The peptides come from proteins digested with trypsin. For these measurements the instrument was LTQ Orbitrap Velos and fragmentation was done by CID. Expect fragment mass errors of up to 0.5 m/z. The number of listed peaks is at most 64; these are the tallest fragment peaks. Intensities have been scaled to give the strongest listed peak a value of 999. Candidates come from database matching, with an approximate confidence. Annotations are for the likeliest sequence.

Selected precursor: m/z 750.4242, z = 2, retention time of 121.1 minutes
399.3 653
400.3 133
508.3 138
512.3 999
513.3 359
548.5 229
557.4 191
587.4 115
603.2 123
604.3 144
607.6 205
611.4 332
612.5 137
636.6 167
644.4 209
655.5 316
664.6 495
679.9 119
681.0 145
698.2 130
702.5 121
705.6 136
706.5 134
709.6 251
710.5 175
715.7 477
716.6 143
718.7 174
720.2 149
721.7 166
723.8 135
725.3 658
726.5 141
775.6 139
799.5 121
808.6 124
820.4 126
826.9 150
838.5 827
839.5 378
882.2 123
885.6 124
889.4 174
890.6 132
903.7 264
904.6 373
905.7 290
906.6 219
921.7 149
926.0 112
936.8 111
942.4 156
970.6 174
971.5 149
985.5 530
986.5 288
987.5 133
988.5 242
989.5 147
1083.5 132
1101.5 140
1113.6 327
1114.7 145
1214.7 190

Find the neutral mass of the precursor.
1498.834 Da; that is (m/z − 1.00728) times 2.

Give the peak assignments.
y3 +FAR[+6.0201]: 399.3
y4 +I: 512.3
y5 +V: 611.4
y6 +N: 725.3
y7 +L: 838.5
y8 +M[+15.9949]: 985.5
y9 +Q: 1113.6
y9++: 557.4
y10 +T: 1214.7
y11++ +L: 664.6
b8: 889.4
b9 +V: 988.5
b10 +I: 1101.5
b6-H2O: 644.4
b10-H2O: 1083.5
y3 iso1: 400.3
y4 iso1: 513.3
y5 iso1: 612.5
y7 iso1: 839.5
y8 iso1: 986.5
b9 iso1: 989.5
y9 iso1: 1114.7

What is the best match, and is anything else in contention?
ATLTQM[+15.9949]LNVIFAR[+6.0201] (prob. 99%)

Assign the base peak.
At m/z 512.3: y4, corresponding to the last 4 residues (IFAR), charge 1+.

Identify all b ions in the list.
b8, b9 and b10.

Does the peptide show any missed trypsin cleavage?
It has none.